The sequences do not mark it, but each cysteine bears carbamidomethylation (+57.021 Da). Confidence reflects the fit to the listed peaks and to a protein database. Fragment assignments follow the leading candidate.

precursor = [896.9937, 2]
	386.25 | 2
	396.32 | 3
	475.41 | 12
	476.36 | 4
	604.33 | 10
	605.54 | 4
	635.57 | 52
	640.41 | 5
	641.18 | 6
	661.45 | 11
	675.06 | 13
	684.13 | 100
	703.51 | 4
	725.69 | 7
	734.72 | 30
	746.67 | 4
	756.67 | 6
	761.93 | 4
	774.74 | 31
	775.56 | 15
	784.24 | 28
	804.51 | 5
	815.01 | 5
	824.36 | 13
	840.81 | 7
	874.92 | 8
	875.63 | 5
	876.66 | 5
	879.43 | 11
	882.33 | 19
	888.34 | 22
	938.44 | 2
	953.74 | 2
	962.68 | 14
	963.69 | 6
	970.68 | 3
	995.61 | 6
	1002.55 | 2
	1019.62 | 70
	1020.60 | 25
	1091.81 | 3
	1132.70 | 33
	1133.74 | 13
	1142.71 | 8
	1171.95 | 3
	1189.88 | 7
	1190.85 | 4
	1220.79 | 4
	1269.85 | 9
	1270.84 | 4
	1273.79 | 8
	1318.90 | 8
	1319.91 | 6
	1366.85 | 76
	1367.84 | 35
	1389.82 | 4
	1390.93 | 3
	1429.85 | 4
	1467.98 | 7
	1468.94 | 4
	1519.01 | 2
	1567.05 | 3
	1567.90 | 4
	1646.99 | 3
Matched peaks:
386.25 → y3-H2O
475.41 → y4
476.36 → y4+i
604.33 → y5
635.57 → y12^2
661.45 → b6
675.06 → y13-H2O^2
684.13 → y13^2
703.51 → y6
734.72 → y14^2
746.67 → a7
756.67 → b7-H2O
774.74 → b7
775.56 → b7+i
784.24 → y15^2
804.51 → y7
824.36 → b16^2
840.81 → y16^2
888.34 → p-H2O^2
962.68 → y9
963.69 → y9+i
1002.55 → y10-NH3
1019.62 → y10
1020.60 → y10+i
1132.70 → y11
1133.74 → y11+i
1171.95 → b12-H2O
1189.88 → b12
1190.85 → b12+i
1269.85 → y12
1270.84 → y12+i
1318.90 → b13
1319.91 → b13+i
1366.85 → y13
1367.84 → y13+i
1389.82 → b14
1390.93 → b14+i
1467.98 → y14
1468.94 → y14+i
1567.05 → y15
1646.99 → b16
ID: IIVTPHLGASTVEAQEK 99%
Monoisotopic mass: 1791.9731 Da
Error: -0.1 ppm
Intensity explained: 84%
Protein: D-3-phosphoglycerate dehydrogenase (serA, A0A0H3KDB7)
Position in protein: 276-292
Protein's organism: Staphylococcus aureus
Order not shown by the fragments: A9-S10, Q15-E16

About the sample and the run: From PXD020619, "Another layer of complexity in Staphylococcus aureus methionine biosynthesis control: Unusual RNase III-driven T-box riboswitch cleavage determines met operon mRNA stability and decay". Source organism: Staphylococcus aureus subsp. aureus str. Newman. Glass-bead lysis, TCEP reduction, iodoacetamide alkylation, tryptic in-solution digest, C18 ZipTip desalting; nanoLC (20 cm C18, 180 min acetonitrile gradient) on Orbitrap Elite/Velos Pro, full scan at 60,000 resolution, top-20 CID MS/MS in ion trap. The digesting enzyme was trypsin. The fragment scans are low resolution (about ±0.5 m/z).